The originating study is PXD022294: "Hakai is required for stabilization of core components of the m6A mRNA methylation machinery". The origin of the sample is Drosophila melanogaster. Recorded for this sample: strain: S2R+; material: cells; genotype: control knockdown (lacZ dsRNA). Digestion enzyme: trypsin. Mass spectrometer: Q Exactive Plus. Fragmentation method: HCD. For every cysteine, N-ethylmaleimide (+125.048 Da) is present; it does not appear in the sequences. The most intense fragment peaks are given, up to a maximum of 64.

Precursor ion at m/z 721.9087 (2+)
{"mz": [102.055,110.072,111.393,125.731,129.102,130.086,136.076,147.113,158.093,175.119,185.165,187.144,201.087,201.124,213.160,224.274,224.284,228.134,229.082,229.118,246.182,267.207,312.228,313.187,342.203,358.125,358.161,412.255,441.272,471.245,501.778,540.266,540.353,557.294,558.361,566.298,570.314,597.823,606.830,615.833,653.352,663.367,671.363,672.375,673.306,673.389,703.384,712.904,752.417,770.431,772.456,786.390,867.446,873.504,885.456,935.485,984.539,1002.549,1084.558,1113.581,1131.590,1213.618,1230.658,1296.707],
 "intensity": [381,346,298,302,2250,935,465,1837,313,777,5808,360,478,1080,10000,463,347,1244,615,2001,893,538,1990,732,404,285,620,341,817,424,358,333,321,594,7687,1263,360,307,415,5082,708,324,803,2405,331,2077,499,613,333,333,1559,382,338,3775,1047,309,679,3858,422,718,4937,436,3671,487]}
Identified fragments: 147.113 [y1], 246.182 [y2], 558.361 [y5], 673.389 [y6], 772.456 [y7], 873.504 [y8], 1002.549 [y9], 501.778 [y9++], 1131.590 [y10], 566.298 [y10++], 1230.658 [y11], 615.833 [y11++], 672.375 [y12++], 213.160 [b2], 312.228 [b3], 441.272 [b4], 570.314 [b5], 671.363 [b6], 770.431 [b7], 885.456 [b8], 1296.707 [b12], 129.102 [y1-H2O], 130.086 [y1-NH3], 540.353 [y5-H2O], 984.539 [y9-H2O], 1113.581 [y10-H2O], 557.294 [y10-H2O++], 606.830 [y11-H2O++], 663.367 [y12-H2O++], 653.352 [b6-H2O], 752.417 [b7-H2O], 867.446 [b8-H2O], 185.165 [a2], 712.904 [prec-H2O++], 201.124 [int(TV)], 229.118 [int(VE)], 313.187 [int(PSK)], 342.203 [int(LVE)], 358.161 [int(VEE)], 412.255 [int(PSKV)], 471.245 [int(LVEE)], 102.055 [imm(E)]
Plausible peptides:
#1 VLVEETVDPSKVK, probability 99%
Modifications: none; Chemical formula: C64H111N15O22; Theoretical neutral mass: 1441.8028 Da; Precursor error: +0.0 ppm; Matched intensity: 88%; Bonds covered: 10 of 12; Organism: Drosophila melanogaster; Residues whose order the peaks leave open: P9-K11